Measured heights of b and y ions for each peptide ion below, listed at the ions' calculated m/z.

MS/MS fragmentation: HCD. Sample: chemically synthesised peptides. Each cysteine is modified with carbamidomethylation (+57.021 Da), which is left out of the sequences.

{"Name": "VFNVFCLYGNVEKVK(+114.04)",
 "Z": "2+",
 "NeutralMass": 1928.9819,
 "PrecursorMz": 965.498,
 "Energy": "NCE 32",
 "masses": [247.144,361.187,460.255,488.319,617.362,662.340,716.430,767.354,830.473,887.495,1050.558,1163.642,1323.673,1470.741,1569.809,1683.852],
 "heights": [32,100,23,28,27,5,13,7,11,76,80,44,69,56,8,5],
 "assignment": ["b2","b3","b4","y3","y4","y10++","y5","b6","y6","y7","y8","y9","y10","y11","y12","y13"]}

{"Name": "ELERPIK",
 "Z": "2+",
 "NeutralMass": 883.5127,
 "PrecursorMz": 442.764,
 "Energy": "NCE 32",
 "masses": [147.113,243.134,257.179,260.197,313.169,321.700,357.250,378.242,513.351,528.278,642.393,738.414,755.477],
 "heights": [70,10,6,7,2,4,23,23,32,15,100,30,22],
 "assignment": ["y1","b2","y4++","y2","b5++","y5++","y3","y6++","y4","b4","y5","b6","y6"]}

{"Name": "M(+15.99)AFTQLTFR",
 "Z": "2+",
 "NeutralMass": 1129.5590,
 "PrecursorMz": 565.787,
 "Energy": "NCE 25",
 "masses": [175.119,219.080,322.187,332.692,366.148,383.216,423.235,456.751,467.196,536.319,595.254,664.378,708.339,765.425,809.386,912.494,983.531],
 "heights": [8,59,14,2,50,2,32,7,8,29,5,34,5,99,2,100,17],
 "assignment": ["y1","b2","y2","y5++","b3","y6++","y3","y7++","b4","y4","b5","y5","b6","y6","b7","y7","y8"]}

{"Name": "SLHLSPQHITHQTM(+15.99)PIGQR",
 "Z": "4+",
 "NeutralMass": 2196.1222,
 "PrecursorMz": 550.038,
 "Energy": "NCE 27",
 "masses": [175.119,201.123,285.672,318.179,338.182,359.189,360.199,382.208,409.713,450.738,460.577,473.742,478.914,494.260,507.280,521.600,538.298,542.272,543.272,553.951,557.804,570.336,575.623,582.962,592.796,620.656,626.333,632.325,635.351,649.338,666.343,690.363,717.371,717.867,740.886,763.410,814.404,818.419,830.423,873.939,900.469,930.481,946.477],
 "heights": [3,7,19,2,24,5,27,2,4,17,12,5,11,30,6,1,11,5,48,18,2,100,2,16,13,18,10,1,1,16,35,8,10,20,7,8,12,7,5,6,1,2,2],
 "assignment": ["y1","b2","y5++","b6++","b3","y6++","y3","b7++","y7++","b8++","b12+++","y8++","y12+++","b13+++","b9++","y13+++","b5","y9++","b14+++","y14+++","b10++","y5","b15+++","y15+++","y10++","y16+++","b11++","b17+++","b6","y11++","y17+++","b12++","y6","y12++","b13++","b7","b14++","y7","y14++","y15++","b8","y16++","y8"]}

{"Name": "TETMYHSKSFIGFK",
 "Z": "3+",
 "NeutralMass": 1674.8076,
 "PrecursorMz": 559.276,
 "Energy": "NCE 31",
 "masses": [147.113,231.098,294.181,332.145,351.203,457.261,464.287,525.790,607.322,611.355,672.842,698.387,723.366,787.887,826.482,913.514,1050.573,1213.636],
 "heights": [14,43,6,5,17,1,5,19,25,2,15,11,100,13,6,22,11,5],
 "assignment": ["y1","b2","y2","b3","y3","y8++","y4","y9++","y10++","y5","y11++","y6","y12++","y13++","y7","y8","y9","y10"]}

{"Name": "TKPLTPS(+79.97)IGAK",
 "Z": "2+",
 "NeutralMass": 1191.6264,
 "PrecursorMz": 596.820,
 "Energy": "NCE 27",
 "masses": [147.113,230.150,388.255,482.249,541.334,546.297,652.307,753.354,963.491],
 "heights": [5,69,3,43,5,4,14,10,100],
 "assignment": ["y1","b2","y4","y9++","b5","y10++","y6","y7","y9"]}

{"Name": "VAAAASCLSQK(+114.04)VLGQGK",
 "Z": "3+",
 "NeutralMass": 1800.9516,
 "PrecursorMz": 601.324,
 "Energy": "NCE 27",
 "masses": [147.113,171.113,204.134,242.150,313.187,332.193,384.224,389.214,471.256,486.285,502.298,529.801,586.343,666.359,709.875,745.393,780.912,816.430,843.505,851.949,971.563,1058.595,1171.679,1331.710],
 "heights": [10,51,16,24,8,4,2,36,3,2,27,4,3,13,31,46,39,100,13,51,7,27,8,4],
 "assignment": ["y1","b2","y2","b3","b4","y3","b5","y4","b6","y8++","y5","y9++","y10++","y11++","y12++","y13++","y14++","y15++","y7","y16++","y8","y9","y10","y11"]}

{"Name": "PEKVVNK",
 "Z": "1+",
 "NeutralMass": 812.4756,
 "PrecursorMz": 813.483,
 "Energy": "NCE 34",
 "masses": [147.113,227.103,261.156,355.198,360.224,454.266,459.293,553.334,587.388,667.377,716.430],
 "heights": [4,27,16,52,27,100,22,48,16,13,4],
 "assignment": ["y1","b2","y2","b3","y3","b4","y4","b5","y5","b6","y6"]}

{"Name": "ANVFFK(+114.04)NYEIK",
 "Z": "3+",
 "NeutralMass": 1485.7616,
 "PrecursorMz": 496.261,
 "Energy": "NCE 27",
 "masses": [147.113,186.087,260.197,276.655,285.156,389.239,432.224,454.745,528.280,552.303,579.293,601.814,651.348,666.346,708.370,908.484,1055.552,1202.620],
 "heights": [30,95,38,4,30,14,6,24,100,27,4,93,44,61,8,33,34,15],
 "assignment": ["y1","b2","y2","y4++","b3","y3","b4","y6++","y7++","y4","b5","y8++","y9++","y5","y10++","y6","y7","y8"]}

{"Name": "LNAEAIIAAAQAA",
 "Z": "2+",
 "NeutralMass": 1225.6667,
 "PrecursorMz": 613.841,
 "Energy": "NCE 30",
 "masses": [161.092,228.134,289.151,299.171,360.188,428.214,431.225,499.251,502.262,612.335,615.346,725.419,796.456,867.493,938.531],
 "heights": [100,70,44,33,18,23,18,94,26,90,21,40,63,58,14],
 "assignment": ["y2","b2","y3","b3","y4","b4","y5","b5","y6","b6","y7","b7","b8","b9","b10"]}

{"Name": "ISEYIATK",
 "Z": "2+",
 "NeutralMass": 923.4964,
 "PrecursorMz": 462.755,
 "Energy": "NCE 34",
 "masses": [147.113,201.123,248.160,319.198,330.166,432.282,493.229,595.345,724.388,811.420],
 "heights": [27,17,30,59,2,24,15,30,28,100],
 "assignment": ["y1","b2","y2","y3","b3","y4","b4","y5","y6","y7"]}

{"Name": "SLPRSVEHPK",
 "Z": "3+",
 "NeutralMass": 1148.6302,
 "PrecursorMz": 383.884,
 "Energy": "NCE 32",
 "masses": [147.113,201.123,244.166,381.224,426.738,475.264,510.267,531.806,541.309,696.367,769.420],
 "heights": [15,12,81,4,2,100,1,2,7,3,1],
 "assignment": ["y1","b2","y2","y3","y7++","y8++","y4","y9++","b5","y6","b7"]}